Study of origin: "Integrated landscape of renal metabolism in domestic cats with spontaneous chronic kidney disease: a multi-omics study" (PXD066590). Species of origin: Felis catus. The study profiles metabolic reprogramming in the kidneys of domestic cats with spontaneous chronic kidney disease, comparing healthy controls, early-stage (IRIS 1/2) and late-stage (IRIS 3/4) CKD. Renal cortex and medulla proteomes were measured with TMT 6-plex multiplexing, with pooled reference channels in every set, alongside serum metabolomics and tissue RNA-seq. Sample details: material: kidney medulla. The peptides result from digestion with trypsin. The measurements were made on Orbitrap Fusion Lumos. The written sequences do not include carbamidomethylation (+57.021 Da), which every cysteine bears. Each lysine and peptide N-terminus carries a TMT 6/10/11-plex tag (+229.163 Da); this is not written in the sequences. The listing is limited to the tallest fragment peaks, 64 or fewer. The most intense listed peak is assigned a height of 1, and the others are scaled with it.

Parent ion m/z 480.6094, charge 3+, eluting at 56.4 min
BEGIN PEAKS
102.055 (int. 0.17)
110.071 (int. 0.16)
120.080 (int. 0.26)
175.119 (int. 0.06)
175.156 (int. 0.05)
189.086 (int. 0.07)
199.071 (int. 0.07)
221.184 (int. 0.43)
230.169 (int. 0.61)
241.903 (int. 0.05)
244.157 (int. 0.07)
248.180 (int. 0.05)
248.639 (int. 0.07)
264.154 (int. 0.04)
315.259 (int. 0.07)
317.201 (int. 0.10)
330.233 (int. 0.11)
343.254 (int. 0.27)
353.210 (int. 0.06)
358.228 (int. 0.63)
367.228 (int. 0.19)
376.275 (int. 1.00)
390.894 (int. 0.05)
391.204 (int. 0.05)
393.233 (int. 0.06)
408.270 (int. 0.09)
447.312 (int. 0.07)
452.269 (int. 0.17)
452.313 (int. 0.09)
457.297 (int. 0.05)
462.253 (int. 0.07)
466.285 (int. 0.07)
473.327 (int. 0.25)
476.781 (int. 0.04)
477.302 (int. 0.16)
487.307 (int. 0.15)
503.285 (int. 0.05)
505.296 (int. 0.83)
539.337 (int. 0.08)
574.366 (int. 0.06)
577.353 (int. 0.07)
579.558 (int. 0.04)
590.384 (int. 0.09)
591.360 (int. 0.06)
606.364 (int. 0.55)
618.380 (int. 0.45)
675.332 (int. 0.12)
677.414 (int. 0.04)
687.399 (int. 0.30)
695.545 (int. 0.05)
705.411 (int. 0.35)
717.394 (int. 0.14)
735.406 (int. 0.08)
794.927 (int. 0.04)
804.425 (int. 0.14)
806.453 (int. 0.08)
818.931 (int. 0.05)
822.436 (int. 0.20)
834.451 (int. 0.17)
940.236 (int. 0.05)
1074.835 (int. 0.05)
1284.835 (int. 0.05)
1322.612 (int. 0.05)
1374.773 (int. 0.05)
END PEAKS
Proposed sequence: QFLSETEK 99%
Modified residues: only the fixed ones; Formula: C59[13C]8H108N12[15N]2O20; Calculated mass: 1438.8073 Da; Precursor error: -0.7 ppm; Backbone bonds with an ion: 6 of 7; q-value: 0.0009; Neutral mass: 1438.806 Da; Stretches of unproven order: T6-E7
Marked peaks: 376.28 = y1 | 505.30 = b2 | 358.23 = b1 | 230.17 = cleaved tag | 606.36 = y3 | 618.38 = b3 | 705.41 = b4 | 687.40 = b4-H2O | 120.08 = Imm-F | 822.44 = y5 | 834.45 = b5 | 102.06 = Imm-E | 477.30 = a2 | 487.31 = y2-H2O | 804.43 = y5-H2O | 717.39 = y4-H2O | 330.23 = a1 | 590.38 = a3 | 735.41 = y4 | 806.45 = a5 | 244.16 = y2-H2O^2 | 677.41 = a4